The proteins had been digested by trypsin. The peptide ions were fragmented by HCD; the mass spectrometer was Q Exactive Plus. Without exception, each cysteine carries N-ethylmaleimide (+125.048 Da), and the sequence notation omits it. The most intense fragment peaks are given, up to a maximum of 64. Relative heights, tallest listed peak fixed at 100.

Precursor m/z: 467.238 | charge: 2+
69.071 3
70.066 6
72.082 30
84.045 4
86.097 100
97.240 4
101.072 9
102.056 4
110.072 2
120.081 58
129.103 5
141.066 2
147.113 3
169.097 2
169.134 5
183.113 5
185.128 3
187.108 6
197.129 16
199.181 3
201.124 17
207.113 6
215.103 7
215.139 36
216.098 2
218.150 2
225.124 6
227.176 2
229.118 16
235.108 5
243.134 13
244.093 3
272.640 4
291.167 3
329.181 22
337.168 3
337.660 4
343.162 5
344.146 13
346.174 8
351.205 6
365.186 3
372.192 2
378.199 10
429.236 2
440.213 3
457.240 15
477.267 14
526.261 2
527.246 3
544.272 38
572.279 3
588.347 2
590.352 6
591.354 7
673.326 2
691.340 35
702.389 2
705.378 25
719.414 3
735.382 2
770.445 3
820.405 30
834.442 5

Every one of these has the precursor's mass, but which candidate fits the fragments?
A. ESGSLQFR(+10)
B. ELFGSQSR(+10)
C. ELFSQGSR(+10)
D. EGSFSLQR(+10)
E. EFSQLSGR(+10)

Answer: C
Matching b and y ions: 1 for A, 6 for B, 8 for C, 1 for D and 2 for E.

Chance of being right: 99%
Identified fragments: 86.097 imm L/I | 120.081 imm F | 544.272 y5 | 215.139 a2 | 691.340 y6 | 329.181 y3 | 457.240 y4 | 243.134 b2 | 101.072 imm Q | 346.174 y6++ | 207.113 internal-FS-CO | 225.124 b2-H2O | 235.108 internal-FS | 84.045 imm E-H2O | 102.056 a1 | 272.640 y5++ | 337.660 y6-NH3++ | 337.168 y6-H2O++ | 440.213 y4-NH3 | 185.128 y1 | 527.246 y5-NH3 | 372.192 b3-H2O | 216.098 internal-SQ | 673.326 y6-H2O | 526.261 y5-H2O